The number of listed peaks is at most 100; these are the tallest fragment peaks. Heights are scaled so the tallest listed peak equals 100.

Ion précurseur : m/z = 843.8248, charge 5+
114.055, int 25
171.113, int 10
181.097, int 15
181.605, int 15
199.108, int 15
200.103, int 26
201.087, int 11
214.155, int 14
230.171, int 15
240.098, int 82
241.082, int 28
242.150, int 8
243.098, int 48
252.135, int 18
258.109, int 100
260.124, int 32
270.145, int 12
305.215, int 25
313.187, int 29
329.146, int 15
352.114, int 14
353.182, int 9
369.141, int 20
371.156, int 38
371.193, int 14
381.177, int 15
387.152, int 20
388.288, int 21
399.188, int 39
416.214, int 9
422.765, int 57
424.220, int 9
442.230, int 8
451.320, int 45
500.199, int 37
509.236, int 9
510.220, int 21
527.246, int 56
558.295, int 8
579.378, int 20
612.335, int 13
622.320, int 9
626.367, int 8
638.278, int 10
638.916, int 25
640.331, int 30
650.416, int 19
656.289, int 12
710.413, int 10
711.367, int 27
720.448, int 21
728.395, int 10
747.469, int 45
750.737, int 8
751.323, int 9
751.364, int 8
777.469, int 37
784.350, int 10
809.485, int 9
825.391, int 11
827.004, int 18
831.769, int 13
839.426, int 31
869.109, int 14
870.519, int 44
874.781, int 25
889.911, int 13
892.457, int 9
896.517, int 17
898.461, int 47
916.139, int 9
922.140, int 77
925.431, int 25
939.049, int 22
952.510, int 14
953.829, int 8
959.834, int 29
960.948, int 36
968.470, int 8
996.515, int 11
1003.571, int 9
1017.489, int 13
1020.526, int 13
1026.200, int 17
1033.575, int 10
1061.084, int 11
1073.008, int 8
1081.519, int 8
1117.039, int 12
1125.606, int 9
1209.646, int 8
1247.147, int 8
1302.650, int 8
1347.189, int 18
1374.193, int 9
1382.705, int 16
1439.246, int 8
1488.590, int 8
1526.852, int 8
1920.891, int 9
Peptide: [Acetyl]-AEQEPTAEQLAQIAAENEEDEHSVNYK[TMTpro]PPAQK[TMTpro]
Probability: 99%
Alternative assignments: nothing close
Modifications: acetylation on the N-terminus, a TMTpro tag on K27 and a TMTpro tag on K32; Calculated mass: 4214.0901 Da; Precursor error: -0.6 ppm; Matched intensity: 70%; Backbone bonds with an ion: 24 of 31; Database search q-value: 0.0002; From protein: Rho GDP-dissociation inhibitor 1 (Arhgdia, Q99PT1); Position in protein: 2-33; Order not shown by the fragments: P5-L10, A11-Q12, N17-E18
Annotation:
y1: 451.320
y2: 579.378
y3: 650.416
y4: 747.469
y5++: 422.765
y6++: 638.916
y7++: 720.448
y8++: 777.469
y9++: 827.004
y10++: 870.519
y11++: 939.049
y11+++: 626.367
y12++: 1003.571
y13++: 1061.084
y14++: 1125.606
y14+++: 750.737
y16++: 1247.147
y16+++: 831.769
y17+++: 874.781
y18++: 1347.189
y18+++: 898.461
y19++: 1382.705
y19+++: 922.140
y20++: 1439.246
y20+++: 959.834
y22+++: 1026.200
b1: 114.055
b2: 243.098
b3: 371.156
b4: 500.199
y19-NH3++: 1374.193
b7-H2O: 751.323
int(PT-CO): 171.113
int(PT-H2O): 181.097
int(PT): 199.108
int(AQ): 200.103
int(AE): 201.087
int(QL-CO): 214.155
int(EQ-H2O): 240.098
int(QL): 242.150
int(PTA-H2O): 252.135
int(EQ): 258.109
int(PTA): 270.145
int(QLA): 313.187
int(AEQ): 329.146
int(EQL-H2O): 353.182
int(EQE-H2O): 369.141
int(EQL): 371.193
int(EQE): 387.152
int(EPTA): 399.188
int(AEQL): 442.230
int(PTAEQ): 527.246
int(PTAEQL): 640.331
int(NYK[TMTpro]): 710.413
int(VNYK[TMTpro]): 809.485
tag ion: 305.215

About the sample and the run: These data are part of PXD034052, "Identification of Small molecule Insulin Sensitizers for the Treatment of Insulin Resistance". Sample source (organism): Mus musculus. Experimental condition: multiplex: pooled TMTpro-16plex channels of mixed experimental conditions. The proteins underwent trypsin digestion. Instrument used: Orbitrap Eclipse. Fragmentation used: HCD.